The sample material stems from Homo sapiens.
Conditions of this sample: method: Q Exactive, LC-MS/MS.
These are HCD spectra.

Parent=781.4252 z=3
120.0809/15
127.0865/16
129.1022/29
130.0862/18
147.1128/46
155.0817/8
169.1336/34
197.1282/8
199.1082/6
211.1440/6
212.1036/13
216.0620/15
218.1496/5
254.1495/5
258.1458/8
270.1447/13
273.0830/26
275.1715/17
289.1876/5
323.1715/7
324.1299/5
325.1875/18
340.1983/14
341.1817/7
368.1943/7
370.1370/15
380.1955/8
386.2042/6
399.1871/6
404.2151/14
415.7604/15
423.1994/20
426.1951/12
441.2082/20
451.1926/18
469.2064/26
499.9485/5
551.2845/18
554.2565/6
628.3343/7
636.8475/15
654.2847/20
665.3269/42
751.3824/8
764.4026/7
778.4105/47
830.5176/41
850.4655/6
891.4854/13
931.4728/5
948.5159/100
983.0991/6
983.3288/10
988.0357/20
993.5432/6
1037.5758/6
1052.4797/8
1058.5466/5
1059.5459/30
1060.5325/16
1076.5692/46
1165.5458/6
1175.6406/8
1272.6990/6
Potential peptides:
1. (+42.01)-KAVC(+57.02)VLKGDGPVQGIINFEQK (0.95)
Elemental formula: C104H172N28O31S
Theoretical neutral mass: 2341.2464 Da
Precursor error: +3.1 ppm
Matched intensity: 57%
Cleavages seen: 12 of 20
Protein match: Superoxide dismutase [Cu-Zn] (SOD1, P00441)
Precursor neutral mass: 2341.254 Da
Peak identities:
| m/z | ion |
|---|---|
| 147.1128 | y1 |
| 275.1715 | y2 |
| 404.2151 | y3 |
| 551.2845 | y4 |
| 665.3269 | y5 |
| 778.4105 | y6 |
| 891.4854 | y7 |
| 948.5159 | y8 |
| 1076.5692 | y9 |
| 1175.6406 | y10 |
| 1272.6990 | y11 |
| 636.8475 | y11(2+) |
| 751.3824 | y14(2+) |
| 129.1022 | y1-H2O |
| 130.0862 | y1-NH3 |
| 258.1458 | y2-NH3 |
| 386.2042 | y3-H2O |
| 1058.5466 | y9-H2O |
| 1059.5459 | y9-NH3 |
| 628.3343 | y11-NH3(2+) |
| 127.0865 | int(GP-CO) |
| 155.0817 | int(GP) |
| 169.1336 | int(PV-CO) |
| 197.1282 | int(PV) |
| 254.1495 | int(GPV) |
| 325.1875 | int(PVQ) |
| 120.0809 | imm. F |